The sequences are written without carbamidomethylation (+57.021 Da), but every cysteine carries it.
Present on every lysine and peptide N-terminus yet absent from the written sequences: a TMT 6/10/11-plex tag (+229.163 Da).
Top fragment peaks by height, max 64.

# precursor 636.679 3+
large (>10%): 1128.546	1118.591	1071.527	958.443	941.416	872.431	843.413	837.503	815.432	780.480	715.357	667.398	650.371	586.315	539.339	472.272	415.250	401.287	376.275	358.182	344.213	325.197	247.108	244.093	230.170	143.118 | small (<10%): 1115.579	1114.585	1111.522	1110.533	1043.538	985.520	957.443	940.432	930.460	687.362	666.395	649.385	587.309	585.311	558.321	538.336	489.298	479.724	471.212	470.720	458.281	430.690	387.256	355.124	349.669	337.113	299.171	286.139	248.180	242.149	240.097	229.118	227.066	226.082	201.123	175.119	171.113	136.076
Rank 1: NAGNEQDLGIQYK
Certainty: secure
Mods: only the fixed ones
Formula: C77[13C]8H136N20[15N]2O27
Share of listed intensity explained: 77%
Bonds covered: 12 of 12
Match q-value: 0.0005
Explained peaks: 539.339 y2; 958.443 b7; 376.275 y1; 667.398 y3; 586.315 b4; 230.170 tag ion; 715.357 b5; 1128.546 b9; 472.272 b3; 415.250 b2; 344.213 b1; 650.371 y3-NH3; 837.503 y5; 244.093 int NE; 843.413 b6; 143.118 int LG-CO; 941.416 b7-NH3; 1071.527 b8; 780.480 y4; 687.362 a5; 649.385 y3-H2O; 387.256 a2; 136.076 immonium Y; 201.123 int DL-CO; 229.118 int DL; 226.082 int NE-H2O; 1111.522 b9-NH3; 171.113 int LG; 242.149 int IQ; 558.321 a4; 1043.538 a8; 940.432 b7-H2O; 299.171 int GIQ; 286.139 int DLG; 1110.533 b9-H2O

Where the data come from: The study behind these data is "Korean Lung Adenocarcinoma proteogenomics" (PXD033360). Sample species: Homo sapiens. Conditions of this sample: material: lung tissue; clinical group: never-smoker lung adenocarcinoma without EGFR or ALK alteration; extract: tryptic peptides, high-pH reversed-phase fraction, global proteome; fraction: 7. Protein digestion was performed with trypsin. MS/MS on Q Exactive, fragmentation by HCD.